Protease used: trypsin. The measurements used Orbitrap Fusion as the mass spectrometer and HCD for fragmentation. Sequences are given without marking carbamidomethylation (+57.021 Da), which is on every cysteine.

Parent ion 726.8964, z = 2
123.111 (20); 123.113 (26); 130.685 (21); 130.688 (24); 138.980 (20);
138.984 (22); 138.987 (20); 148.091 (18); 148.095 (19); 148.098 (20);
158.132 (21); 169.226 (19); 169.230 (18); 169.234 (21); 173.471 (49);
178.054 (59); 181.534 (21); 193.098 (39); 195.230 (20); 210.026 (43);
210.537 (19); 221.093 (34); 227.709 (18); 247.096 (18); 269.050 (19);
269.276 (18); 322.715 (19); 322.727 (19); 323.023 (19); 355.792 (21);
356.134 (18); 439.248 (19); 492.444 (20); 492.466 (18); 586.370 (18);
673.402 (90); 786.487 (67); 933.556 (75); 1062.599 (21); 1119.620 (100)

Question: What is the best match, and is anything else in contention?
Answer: GYLGEFISAIVQR
Confidence: 0.99
Lower-ranked matches: -

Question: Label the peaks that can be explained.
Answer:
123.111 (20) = n/a; 123.113 (26) = n/a; 130.685 (21) = n/a; 130.688 (24) = n/a; 138.980 (20) = n/a;
138.984 (22) = n/a; 138.987 (20) = n/a; 148.091 (18) = n/a; 148.095 (19) = n/a; 148.098 (20) = n/a;
158.132 (21) = n/a; 169.226 (19) = n/a; 169.230 (18) = n/a; 169.234 (21) = n/a; 173.471 (49) = n/a;
178.054 (59) = n/a; 181.534 (21) = n/a; 193.098 (39) = a2; 195.230 (20) = n/a; 210.026 (43) = n/a;
210.537 (19) = n/a; 221.093 (34) = b2; 227.709 (18) = n/a; 247.096 (18) = n/a; 269.050 (19) = n/a;
269.276 (18) = n/a; 322.715 (19) = n/a; 322.727 (19) = n/a; 323.023 (19) = n/a; 355.792 (21) = n/a;
356.134 (18) = n/a; 439.248 (19) = n/a; 492.444 (20) = n/a; 492.466 (18) = n/a; 586.370 (18) = y5;
673.402 (90) = y6; 786.487 (67) = y7; 933.556 (75) = y8; 1062.599 (21) = y9; 1119.620 (100) = y10

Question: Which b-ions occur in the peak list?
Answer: b2.

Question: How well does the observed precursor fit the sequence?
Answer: Theory gives m/z 726.8959; the error is then +0.7 ppm.

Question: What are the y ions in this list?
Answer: y5, y6, y7, y8, y9 and y10.

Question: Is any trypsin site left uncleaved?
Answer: There are none.